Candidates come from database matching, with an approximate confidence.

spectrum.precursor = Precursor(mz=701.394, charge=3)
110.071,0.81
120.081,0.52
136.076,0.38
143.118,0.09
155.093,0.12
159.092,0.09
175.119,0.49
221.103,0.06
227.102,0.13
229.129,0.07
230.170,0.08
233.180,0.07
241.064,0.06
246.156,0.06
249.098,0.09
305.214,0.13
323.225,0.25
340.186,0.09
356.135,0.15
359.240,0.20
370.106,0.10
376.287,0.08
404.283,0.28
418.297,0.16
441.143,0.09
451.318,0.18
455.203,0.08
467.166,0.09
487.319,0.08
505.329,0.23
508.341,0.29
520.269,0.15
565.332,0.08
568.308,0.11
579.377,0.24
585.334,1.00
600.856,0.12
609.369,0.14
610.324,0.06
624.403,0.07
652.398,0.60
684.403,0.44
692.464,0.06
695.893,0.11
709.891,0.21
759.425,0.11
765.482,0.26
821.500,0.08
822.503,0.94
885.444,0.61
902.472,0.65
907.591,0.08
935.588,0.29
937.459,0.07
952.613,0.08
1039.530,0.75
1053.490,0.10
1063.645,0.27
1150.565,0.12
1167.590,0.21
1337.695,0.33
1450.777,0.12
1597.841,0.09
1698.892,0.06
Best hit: [TMTpro]-VTFLGLQHW[Dioxidation]VPELAR
ID confidence: 90%
Modified residues: a TMTpro tag on the N-terminus and dioxidation on W9
Molecular formula: C92[13C]7H153N23[15N]2O25
Monoisotopic mass: 2101.1645 Da
Share of listed intensity explained: 78%
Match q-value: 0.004
From protein: Lactadherin (MFGE8, Q08431)
Location: 93-107
Species: Homo sapiens
Measured neutral mass: 2101.160 Da
Order not shown by the fragments: P11-E12
Matched peaks: 110.071 (imm H); 120.081 (imm F); 159.092 (imm W); 175.119 (y1); 227.102 (int. PE); 229.129 (y2-NH3); 246.156 (y2); 305.214 (tag ion); 340.186 (int. PEL); 356.135 (int. HW[Dioxidation]); 359.240 (y3); 376.287 (a1); 404.283 (b1); 455.203 (int. HW[Dioxidation]V); 487.319 (b2-H2O); 505.329 (b2); 520.269 (y8²⁺); 568.308 (y5-NH3); 585.334 (y5); 600.856 (b8²⁺); 624.403 (a3); 652.398 (b3); 684.403 (y6); 709.891 (b9²⁺); 759.425 (b10²⁺); 765.482 (b4); 822.503 (b5); 885.444 (y7-NH3); 902.472 (y7); 907.591 (a6); 935.588 (b6); 1039.530 (y8); 1063.645 (b7); 1150.565 (y9-NH3); 1167.590 (y9); 1337.695 (y11); 1450.777 (y12); 1597.841 (y13); 1698.892 (y14)

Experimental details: The sample was obtained from Homo sapiens. The peptides come from proteins digested with trypsin. Spectra from Orbitrap Exploris 480, fragmentation method HCD.